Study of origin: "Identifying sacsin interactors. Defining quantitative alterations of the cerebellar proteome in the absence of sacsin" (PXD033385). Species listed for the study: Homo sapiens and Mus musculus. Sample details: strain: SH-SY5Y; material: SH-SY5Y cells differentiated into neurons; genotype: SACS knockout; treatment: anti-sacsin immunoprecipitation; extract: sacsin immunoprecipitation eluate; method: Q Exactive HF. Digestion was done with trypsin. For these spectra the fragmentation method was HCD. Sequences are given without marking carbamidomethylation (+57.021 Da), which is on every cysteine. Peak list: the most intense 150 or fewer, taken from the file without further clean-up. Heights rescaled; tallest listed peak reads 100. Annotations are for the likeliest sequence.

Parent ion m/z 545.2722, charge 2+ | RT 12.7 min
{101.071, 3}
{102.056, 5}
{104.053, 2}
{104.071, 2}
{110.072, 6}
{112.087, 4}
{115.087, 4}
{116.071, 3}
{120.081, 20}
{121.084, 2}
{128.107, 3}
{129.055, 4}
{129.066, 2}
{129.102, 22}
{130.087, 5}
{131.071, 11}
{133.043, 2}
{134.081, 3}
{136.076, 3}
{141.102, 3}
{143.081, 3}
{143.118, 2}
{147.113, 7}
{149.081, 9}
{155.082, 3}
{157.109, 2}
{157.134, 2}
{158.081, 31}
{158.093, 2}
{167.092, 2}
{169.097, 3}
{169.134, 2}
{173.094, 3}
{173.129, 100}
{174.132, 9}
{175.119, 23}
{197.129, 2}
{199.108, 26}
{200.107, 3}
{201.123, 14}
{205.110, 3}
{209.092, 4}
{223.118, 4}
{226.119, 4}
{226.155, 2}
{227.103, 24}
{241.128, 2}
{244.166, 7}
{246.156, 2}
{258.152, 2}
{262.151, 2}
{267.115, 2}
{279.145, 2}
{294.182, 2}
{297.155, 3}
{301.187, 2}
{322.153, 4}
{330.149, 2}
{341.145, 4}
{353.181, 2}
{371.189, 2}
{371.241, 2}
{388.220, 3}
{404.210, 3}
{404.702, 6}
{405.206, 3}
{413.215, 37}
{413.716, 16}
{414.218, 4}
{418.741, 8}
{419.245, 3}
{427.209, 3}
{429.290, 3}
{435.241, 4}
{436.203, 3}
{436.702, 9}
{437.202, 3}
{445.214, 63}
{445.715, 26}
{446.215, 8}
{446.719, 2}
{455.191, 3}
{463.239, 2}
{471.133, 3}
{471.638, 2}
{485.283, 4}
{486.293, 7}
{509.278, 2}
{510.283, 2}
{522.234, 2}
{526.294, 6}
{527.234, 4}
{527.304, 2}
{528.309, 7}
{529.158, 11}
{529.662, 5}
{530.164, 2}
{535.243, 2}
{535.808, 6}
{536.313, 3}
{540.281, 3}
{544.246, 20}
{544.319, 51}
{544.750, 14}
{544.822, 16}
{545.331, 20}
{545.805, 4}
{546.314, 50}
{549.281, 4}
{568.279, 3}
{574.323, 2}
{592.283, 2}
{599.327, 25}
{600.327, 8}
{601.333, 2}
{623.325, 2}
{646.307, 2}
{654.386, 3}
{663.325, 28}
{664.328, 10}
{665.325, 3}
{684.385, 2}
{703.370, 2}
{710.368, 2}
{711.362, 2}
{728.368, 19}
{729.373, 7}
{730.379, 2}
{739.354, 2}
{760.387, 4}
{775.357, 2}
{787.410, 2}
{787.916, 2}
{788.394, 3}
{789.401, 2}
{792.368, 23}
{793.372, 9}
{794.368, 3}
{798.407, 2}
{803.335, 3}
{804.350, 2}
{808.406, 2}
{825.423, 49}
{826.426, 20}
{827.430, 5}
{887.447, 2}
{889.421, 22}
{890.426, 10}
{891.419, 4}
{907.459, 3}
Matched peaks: [(102.056, "immonium E"), (104.053, "immonium M"), (112.087, "immonium R-NH3"), (157.109, "y1-H2O"), (158.093, "y1-NH3"), (173.129, "a2"), (174.132, "a2 M+1"), (175.119, "y1"), (201.123, "b2"), (322.153, "y2"), (341.145, "int(PEN)"), (371.241, "y3-CH4SO"), (413.215, "y7-CH4SO²⁺"), (413.716, "y7-CH4SO²⁺ M+1"), (414.218, "y7-CH4SO²⁺ M+2"), (435.241, "y3"), (436.702, "y7-NH3²⁺"), (437.202, "y7-NH3²⁺ M+1"), (445.214, "y7²⁺"), (445.715, "y7²⁺ M+1"), (446.215, "y7²⁺ M+2"), (446.719, "y7²⁺ M+3"), (455.191, "int(PENN)"), (485.283, "y4-CH4SO"), (549.281, "y4"), (599.327, "y5-CH4SO"), (600.327, "y5-CH4SO M+1"), (601.333, "y5-CH4SO M+2"), (663.325, "y5"), (664.328, "y5 M+1"), (728.368, "y6-CH4SO"), (729.373, "y6-CH4SO M+1"), (730.379, "y6-CH4SO M+2"), (792.368, "y6"), (793.372, "y6 M+1"), (825.423, "y7-CH4SO"), (826.426, "y7-CH4SO M+1"), (827.430, "y7-CH4SO M+2"), (889.421, "y7"), (890.426, "y7 M+1")]
Putative peptide: SIPENNIM(ox)R, high
Molecular formula: C44H76N14O16S | Theoretical neutral mass: 1088.5284 Da | Backbone bonds with an ion: 7 of 8 | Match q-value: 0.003 | Taxon: Homo sapiens